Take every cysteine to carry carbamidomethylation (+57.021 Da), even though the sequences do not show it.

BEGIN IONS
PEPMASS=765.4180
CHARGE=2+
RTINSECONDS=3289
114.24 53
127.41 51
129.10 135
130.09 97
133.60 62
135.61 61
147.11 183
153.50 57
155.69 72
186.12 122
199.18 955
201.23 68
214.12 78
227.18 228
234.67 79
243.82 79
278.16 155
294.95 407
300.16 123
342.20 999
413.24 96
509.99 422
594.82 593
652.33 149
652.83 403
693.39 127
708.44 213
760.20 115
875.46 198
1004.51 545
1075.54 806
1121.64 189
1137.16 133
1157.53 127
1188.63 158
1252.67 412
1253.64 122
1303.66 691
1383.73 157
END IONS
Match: LLDLAENRPVMMK
Confidence: very strong
Other contenders: none in contention
Calculated monoisotopic mass: 1528.8106 Da | From protein: Protein tyrosine phosphatase domain-containing protein 1 (PTPDC1, A2A3K4) | Protein positions: 296-308 | Order not fixed by the main ion series: N7-V10
Interpreted peaks: {"342.20": "b3", "199.18": "a2", "1075.54": "y9", "1303.66": "y11", "594.82": "y10++", "1004.51": "y8", "1252.67": "b11", "227.18": "b2", "875.46": "y7", "1121.64": "b10", "147.11": "y1", "1188.63": "y10", "1383.73": "b12", "278.16": "y2", "652.33": "y11++", "129.10": "y1-H2O", "300.16": "internal-DLA", "130.09": "y1-NH3", "413.24": "internal-LDLA"}

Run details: The sample comes from Homo sapiens. The experiment used HCD for fragmentation.